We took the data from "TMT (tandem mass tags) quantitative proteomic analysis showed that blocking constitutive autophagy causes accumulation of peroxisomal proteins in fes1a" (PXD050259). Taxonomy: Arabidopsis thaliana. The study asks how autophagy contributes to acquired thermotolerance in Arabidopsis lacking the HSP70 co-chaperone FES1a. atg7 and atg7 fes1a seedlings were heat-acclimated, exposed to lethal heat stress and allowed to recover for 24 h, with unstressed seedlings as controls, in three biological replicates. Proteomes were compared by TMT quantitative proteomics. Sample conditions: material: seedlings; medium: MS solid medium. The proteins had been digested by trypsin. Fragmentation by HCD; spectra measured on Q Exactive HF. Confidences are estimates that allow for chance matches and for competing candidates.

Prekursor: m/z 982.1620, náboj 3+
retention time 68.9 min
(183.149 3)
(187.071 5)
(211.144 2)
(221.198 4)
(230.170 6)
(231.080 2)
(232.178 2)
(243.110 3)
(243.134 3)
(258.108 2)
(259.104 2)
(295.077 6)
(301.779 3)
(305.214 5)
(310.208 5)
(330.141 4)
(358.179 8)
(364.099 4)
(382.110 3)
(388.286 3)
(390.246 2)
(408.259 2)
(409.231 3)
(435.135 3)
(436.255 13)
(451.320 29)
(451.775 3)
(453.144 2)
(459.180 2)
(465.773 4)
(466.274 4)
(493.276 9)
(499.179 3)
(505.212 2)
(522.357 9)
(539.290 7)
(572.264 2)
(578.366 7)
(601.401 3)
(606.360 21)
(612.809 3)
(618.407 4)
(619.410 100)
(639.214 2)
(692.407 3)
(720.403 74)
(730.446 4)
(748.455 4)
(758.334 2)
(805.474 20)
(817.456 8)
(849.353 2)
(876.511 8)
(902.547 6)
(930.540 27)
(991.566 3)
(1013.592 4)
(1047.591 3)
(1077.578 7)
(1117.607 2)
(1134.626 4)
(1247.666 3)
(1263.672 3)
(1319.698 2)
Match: (tmtpro)-MGINPIM(ox)M(ox)SAGELESGNAGEPAK(tmtpro)
Conf.: 0.99
Calculated monoisotopic mass: 2943.4637 Da
Error: +0.2 ppm
Cleavages seen: 13 of 22
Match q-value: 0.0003
Neutral mass: 2943.464 Da
Stretches of unproven order: M8-N17
Peak annotations: 183.149 = PI-CO internal, 187.071 = GE internal, 211.144 = PI internal, 243.110 = GNA internal, 243.134 = EL internal, 258.108 = AGE internal, 259.104 = SGN internal, 295.077 = M(ox)M(ox) internal, 305.214 = cleaved tag, 310.208 = y3²⁺, 330.141 = SGNA internal, 358.179 = PIM(ox) internal, 364.099 = M(ox)M(ox)S-H2O internal, 382.110 = M(ox)M(ox)S internal, 408.259 = a1, 436.255 = b1, 451.320 = y1, 453.144 = M(ox)M(ox)SA internal, 493.276 = b2, 505.212 = PIM(ox)M(ox) internal, 522.357 = y2, 578.366 = a3, 601.401 = y3-H2O, 606.360 = b3, 619.410 = y3, 692.407 = a4, 720.403 = b4, 730.446 = y4-H2O, 748.455 = y4, 805.474 = y5, 817.456 = b5, 876.511 = y6, 902.547 = a6, 930.540 = b6, 1077.578 = b7